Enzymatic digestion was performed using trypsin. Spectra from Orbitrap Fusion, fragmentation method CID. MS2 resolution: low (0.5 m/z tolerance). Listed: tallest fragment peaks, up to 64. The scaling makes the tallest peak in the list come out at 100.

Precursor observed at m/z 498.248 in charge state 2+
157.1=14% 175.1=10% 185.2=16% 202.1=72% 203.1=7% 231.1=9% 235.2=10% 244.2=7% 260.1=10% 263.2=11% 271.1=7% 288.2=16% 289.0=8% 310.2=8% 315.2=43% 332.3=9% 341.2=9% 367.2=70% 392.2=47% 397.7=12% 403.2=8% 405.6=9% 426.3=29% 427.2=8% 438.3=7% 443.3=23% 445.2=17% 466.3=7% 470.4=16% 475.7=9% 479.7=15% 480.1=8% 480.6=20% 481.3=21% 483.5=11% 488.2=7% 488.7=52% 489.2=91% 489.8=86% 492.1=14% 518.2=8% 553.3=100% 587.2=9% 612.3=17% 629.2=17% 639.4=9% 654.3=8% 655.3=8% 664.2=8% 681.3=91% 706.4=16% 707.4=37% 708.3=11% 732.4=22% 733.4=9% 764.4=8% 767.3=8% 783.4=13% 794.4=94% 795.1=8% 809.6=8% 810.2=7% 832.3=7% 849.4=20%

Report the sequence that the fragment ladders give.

Precursor at m/z 498.248 and 2+, hence neutral mass 994.481 Da.

From a start of water plus a proton (19.018), the y ions read from the C-terminal end:
y2 310.2: +291.2 = possibly C(+57.02) + M, or K/Q + Y
y3 367.2: +57.0 = G
y4 553.3: +186.1 = W
y5 681.3: +128.0 = K/Q
y6 794.4: +113.1 = L/I
Mass difference, last y ion to MH+: 201.1 = possibly N + S

b series, read from the N-terminus, beginning at a proton (1.007):
b2 202.1: +201.1 = possibly N + S
b3 315.2: +113.1 = L/I
b4 443.3: +128.1 = K/Q
b5 629.2: +185.9 = W
b7 849.4: +220.2 = possibly G + Y
From the last b ion up to MH+ less water: 128.1 = K/Q

Joining the ladders at b 849.4 and y 310.2: 163.1 = Y

The steps fix [201.1]L(K/Q)WGY(K/Q), where a mass stands for residues that they leave open. Read L as L or I.

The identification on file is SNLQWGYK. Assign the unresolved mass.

201.1 Da is SN, whose residues add up to 201.075.
Calculated mass 994.487 Da; observed 994.481 Da.

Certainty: very strong
Fragment assignments: y4 at 553.3, y6 at 794.4, p-18^2+ at 489.2, y5 at 681.3, b2 at 202.1, y3 at 367.2, b3 at 315.2, b4 at 443.3, b7 at 849.4, b5 at 629.2, b5-17 at 612.3, y6^2+ at 397.7, y5^2+ at 341.2, y2 at 310.2, b7-17 at 832.3